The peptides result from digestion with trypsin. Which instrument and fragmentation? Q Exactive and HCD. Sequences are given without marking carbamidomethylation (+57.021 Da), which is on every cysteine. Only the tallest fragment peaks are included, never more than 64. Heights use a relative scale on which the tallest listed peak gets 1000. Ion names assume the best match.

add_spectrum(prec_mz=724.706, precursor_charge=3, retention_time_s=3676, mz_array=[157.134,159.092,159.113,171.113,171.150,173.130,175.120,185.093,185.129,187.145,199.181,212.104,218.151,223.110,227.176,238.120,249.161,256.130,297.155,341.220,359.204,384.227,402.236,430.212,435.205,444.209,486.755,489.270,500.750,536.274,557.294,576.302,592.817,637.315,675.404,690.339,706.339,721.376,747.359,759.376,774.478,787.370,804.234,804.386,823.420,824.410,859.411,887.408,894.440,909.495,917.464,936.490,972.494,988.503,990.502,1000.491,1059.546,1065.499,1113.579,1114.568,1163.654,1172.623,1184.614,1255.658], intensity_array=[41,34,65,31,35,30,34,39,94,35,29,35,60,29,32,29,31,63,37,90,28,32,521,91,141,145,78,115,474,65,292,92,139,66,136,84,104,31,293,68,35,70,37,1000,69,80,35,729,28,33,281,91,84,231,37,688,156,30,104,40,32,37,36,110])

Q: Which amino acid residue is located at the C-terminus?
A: Lysine, K.

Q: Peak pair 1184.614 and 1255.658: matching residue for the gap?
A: Gap 71.044: alanine (A), residue mass 71.037.

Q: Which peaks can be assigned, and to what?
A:
218.151 y2 +AK
402.236 y4 +PS
489.270 y5 +S
576.302 y6 +S
690.339 y7 +N
747.359 y8 +G
804.386 y9 +G
917.464 y10 +L
988.503 y11 +A
1059.546 y12 +A
1172.623 y13 +L
637.315 b5
887.408 b7 +SY
444.209 b7 2+
1000.491 b8 +L
500.750 b8 2+
1113.579 b9 +L
557.294 b9 2+
1184.614 b10 +A
592.817 b10 2+
1255.658 b11 +A
384.227 y4-H2O
787.370 y9-NH3
706.339 b6-H2O
435.205 b7-H2O 2+
936.490 b8-CH4SO
859.411 a7
972.494 a8
157.134 int. LA-CO
171.113 int. VA
185.093 int. SP
185.129 int. LA
199.181 int. LL-CO
227.176 int. LL
238.120 int. PSA-H2O
256.130 int. PSA

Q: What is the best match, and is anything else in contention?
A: M(ox)RYVASYLLAALGGNSSPSAK
P(correct): 99%
Other candidates: none

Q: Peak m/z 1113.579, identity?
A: Assignment for m/z 1113.579: b9, i.e. the first 9 residues (MRYVASYLL), charge 1+.

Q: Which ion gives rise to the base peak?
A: At m/z 804.386 the ion is y9, which denotes the last 9 residues (GGNSSPSAK), charge 1+.